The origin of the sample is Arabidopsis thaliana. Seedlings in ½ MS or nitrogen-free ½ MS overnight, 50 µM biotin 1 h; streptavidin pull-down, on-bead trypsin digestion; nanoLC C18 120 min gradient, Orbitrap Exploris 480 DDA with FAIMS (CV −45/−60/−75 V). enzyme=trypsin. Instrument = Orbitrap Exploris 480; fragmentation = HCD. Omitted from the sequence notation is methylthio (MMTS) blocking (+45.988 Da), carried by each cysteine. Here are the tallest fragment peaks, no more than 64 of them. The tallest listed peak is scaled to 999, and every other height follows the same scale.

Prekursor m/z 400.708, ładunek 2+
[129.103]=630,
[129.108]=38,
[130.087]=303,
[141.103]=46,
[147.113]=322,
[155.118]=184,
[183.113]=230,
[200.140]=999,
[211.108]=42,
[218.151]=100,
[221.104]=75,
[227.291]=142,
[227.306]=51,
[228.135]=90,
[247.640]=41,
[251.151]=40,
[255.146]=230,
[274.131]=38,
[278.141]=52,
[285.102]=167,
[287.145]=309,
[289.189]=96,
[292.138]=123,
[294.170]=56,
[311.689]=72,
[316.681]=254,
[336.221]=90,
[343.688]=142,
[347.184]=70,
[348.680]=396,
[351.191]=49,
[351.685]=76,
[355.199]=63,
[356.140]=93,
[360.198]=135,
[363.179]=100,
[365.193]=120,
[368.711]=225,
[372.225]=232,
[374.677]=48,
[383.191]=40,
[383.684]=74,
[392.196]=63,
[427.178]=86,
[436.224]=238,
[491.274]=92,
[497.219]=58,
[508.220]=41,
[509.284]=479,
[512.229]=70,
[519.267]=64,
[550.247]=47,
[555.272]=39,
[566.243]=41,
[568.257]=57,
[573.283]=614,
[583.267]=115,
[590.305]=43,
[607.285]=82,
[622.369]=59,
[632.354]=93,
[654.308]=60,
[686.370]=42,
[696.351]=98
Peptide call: NLHM(ox)AAK - 0.99
Modifications: oxidation on M4 | Chemical formula: C33H57N11O10S | Calculated mass: 799.4011 Da | Matched intensity: 69% | Bonds covered: 6 of 6 | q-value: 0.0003
Marked peaks: [(200.140, "a2+"), (129.103, "y1-H2O+"), (573.283, "y5+"), (509.284, "y5-CH4SO+"), (147.113, "y1+"), (287.145, "y5++"), (130.087, "y1-NH3+"), (436.224, "y4+"), (372.225, "y4-CH4SO+"), (255.146, "y5-CH4SO++"), (368.711, "parent-CH4SO++"), (285.102, "int HM(ox)"), (343.688, "y6++"), (292.138, "b5++"), (365.193, "b3+"), (583.267, "b5+"), (218.151, "y2+"), (289.189, "y3+"), (356.140, "int HM(ox)A"), (228.135, "b2+"), (427.178, "int HM(ox)AA"), (311.689, "y6-CH4SO++"), (512.229, "b4+"), (347.184, "b3-H2O+"), (519.267, "b5-CH4SO+"), (392.196, "parent-NH3++"), (654.308, "b6+"), (622.369, "y6-CH4SO+"), (590.305, "b6-CH4SO+"), (686.370, "y6+"), (211.108, "b2-NH3+"), (566.243, "b5-NH3+"), (251.151, "int LH"), (555.272, "a5+")]